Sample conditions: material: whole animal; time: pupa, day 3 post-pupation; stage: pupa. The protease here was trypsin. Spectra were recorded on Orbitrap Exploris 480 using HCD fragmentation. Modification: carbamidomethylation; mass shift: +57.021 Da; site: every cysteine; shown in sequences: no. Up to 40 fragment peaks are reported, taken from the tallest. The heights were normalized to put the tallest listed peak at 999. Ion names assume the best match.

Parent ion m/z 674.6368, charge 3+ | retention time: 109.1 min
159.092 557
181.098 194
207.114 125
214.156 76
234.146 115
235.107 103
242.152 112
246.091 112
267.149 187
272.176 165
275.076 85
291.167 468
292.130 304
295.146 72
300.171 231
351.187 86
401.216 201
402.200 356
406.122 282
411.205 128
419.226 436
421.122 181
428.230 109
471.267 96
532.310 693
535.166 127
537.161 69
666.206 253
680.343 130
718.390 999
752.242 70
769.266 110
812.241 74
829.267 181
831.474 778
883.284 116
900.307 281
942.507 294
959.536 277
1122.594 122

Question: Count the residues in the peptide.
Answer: 16 residues in total.

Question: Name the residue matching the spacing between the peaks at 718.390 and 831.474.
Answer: Gap 113.084: leucine or isoleucine (L/I), residue mass 113.084.

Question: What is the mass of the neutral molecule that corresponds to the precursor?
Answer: (m/z − 1.00728) × 3 = 2020.889 Da.

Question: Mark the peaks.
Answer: {"234.146": "y2", "291.167": "y3", "419.226": "y4", "532.310": "y5", "718.390": "y6", "831.474": "y7", "959.536": "y8", "1122.594": "y9", "246.091": "b2", "406.122": "b3", "537.161": "b4", "666.206": "b5", "829.267": "b6", "900.307": "b7", "401.216": "y4-H2O", "402.200": "y4-NH3", "351.187": "y6-NH3^2", "942.507": "y8-NH3", "471.267": "y8-H2O^2", "812.241": "b6-NH3", "883.284": "b7-NH3", "207.114": "internal YA-CO", "214.156": "internal QL-CO", "235.107": "internal YA", "242.152": "internal QL", "272.176": "internal LW-CO", "292.130": "internal YQ", "300.171": "internal LW", "421.122": "internal CME", "428.230": "internal QLW", "535.166": "internal NCME", "159.092": "imm W"}

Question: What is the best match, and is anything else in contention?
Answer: MNCMEYAYQLWLQGSK
ID confidence: very high

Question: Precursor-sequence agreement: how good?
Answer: The error is +2.0 ppm, given a calculated m/z of 674.6355.